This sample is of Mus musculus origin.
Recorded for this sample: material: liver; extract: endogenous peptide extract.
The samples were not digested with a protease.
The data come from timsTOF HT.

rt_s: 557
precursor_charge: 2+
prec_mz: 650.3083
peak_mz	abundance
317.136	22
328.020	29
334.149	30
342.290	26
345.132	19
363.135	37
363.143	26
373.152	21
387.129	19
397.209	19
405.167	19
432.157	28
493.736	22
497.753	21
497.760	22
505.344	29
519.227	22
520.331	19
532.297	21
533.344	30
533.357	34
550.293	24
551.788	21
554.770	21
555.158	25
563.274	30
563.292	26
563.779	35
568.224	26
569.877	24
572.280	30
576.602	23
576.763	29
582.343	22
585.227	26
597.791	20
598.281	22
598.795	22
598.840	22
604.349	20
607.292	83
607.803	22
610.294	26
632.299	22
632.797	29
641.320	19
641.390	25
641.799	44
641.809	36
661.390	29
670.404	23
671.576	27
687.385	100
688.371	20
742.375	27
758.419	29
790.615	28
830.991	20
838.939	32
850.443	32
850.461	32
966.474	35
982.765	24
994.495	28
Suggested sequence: SSMGSYPKKPMS
Probability correct: 99%
Modified residues: none | Formula: C55H90N14O18S2 | Mass error: +1.7 ppm | Share of listed intensity explained: 28% | Backbone bonds with an ion: 7 of 11 | Source protein: Transcription factor A, mitochondrial (Tfam, P40630)
Peaks accounted for: 687.385 -> y6, 641.799 -> prec-NH3++, 363.135 -> b4, 966.474 -> b9, 563.779 -> y10++ 13C, 850.443 -> y7, 334.149 -> y3, 563.274 -> y10++, 432.157 -> b5-H2O, 994.495 -> y9, 582.343 -> PKKPM internal, 598.281 -> y11-NH3++, 497.753 -> y9++, 554.770 -> y10-NH3++, 597.791 -> b11++